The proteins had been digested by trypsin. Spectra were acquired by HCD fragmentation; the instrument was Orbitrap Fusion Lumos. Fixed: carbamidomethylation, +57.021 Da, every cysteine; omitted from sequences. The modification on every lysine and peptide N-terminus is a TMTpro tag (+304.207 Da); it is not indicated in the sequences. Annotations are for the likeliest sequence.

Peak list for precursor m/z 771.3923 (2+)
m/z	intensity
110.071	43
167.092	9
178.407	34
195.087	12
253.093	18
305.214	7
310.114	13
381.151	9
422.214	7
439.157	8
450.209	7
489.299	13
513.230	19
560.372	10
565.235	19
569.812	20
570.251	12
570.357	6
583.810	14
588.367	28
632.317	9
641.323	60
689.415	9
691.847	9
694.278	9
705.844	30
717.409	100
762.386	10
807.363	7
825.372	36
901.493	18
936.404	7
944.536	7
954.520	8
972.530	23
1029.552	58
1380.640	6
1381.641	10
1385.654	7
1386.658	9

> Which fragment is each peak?
y4: 513.230
y5 +G: 570.251
y8 +PSA: 825.372
b2 +PS: 489.299
b3 +V: 588.367
b4 +E: 717.409
b6 +PS: 901.493
b7 +A: 972.530
b8 +G: 1029.552
b9^2 +H: 583.810
b10^2 +D: 641.323
b11^2 +E: 705.844
y8-H2O: 807.363
y9-H2O: 936.404
b3-H2O: 570.357
b7-H2O: 954.520
b10-H2O^2: 632.317
a3: 560.372
a4: 689.415
a7: 944.536
precursor-H2O^2: 762.386
int(GH-CO): 167.092
int(GH): 195.087
int(HD): 253.093
int(GHD): 310.114
int(AGHD): 381.151
int(GHDE): 439.157
int(PSAGH): 450.209
int(PSAGHD): 565.235
imm. H: 110.071
tag ion: 305.214

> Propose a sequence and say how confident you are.
1. PSVEPSAGHDEL (prob. 99%)

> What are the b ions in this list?
b2, b3, b4, b6, b7, b8, b9, b10 and b11.

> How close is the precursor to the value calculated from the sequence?
Theoretical m/z = 771.3920, thus error = +0.4 ppm.

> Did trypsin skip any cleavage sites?
None.

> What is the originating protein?
Stromal cell-derived factor 2-like protein 1 (SDF2L1, Q9HCN8), residues 210 to 221.